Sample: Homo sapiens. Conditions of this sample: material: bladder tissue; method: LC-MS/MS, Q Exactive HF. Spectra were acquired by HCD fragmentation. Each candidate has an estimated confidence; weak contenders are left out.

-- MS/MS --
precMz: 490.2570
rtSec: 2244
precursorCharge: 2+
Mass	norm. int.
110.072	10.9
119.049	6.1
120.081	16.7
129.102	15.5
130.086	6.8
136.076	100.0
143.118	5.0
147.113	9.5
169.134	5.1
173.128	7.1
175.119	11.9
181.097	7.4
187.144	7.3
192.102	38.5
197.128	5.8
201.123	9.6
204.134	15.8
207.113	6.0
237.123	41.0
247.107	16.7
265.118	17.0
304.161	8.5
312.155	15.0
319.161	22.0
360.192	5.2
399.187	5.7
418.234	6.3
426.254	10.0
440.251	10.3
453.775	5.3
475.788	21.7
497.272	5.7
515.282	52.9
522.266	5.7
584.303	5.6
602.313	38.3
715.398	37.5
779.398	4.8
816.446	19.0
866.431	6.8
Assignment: YTLSPVDGK
Match probability: 99%
Modifications: none
Elemental formula: C44H70N10O15
Precursor error: -2.8 ppm
Explained intensity: 72%
Bonds covered: 8 of 8
From protein: EH domain-containing protein 3 (EHD3, Q9NZN3)
Residues the ladder does not order: none
Peak labels: 147.113 = y1+, 204.134 = y2+, 319.161 = y3+, 418.234 = y4+, 515.282 = y5+, 602.313 = y6+, 715.398 = y7+, 816.446 = y8+, 265.118 = b2+, 129.102 = y1-H2O+, 130.086 = y1-NH3+, 497.272 = y5-H2O+, 584.303 = y6-H2O+, 247.107 = b2-H2O+, 360.192 = b3-H2O+, 237.123 = a2+, 169.134 = internal PV-CO, 173.128 = internal LS-CO, 197.128 = internal PV, 201.123 = internal LS, 312.155 = internal PVD, 399.187 = internal SPVD, 136.076 = imm(Y)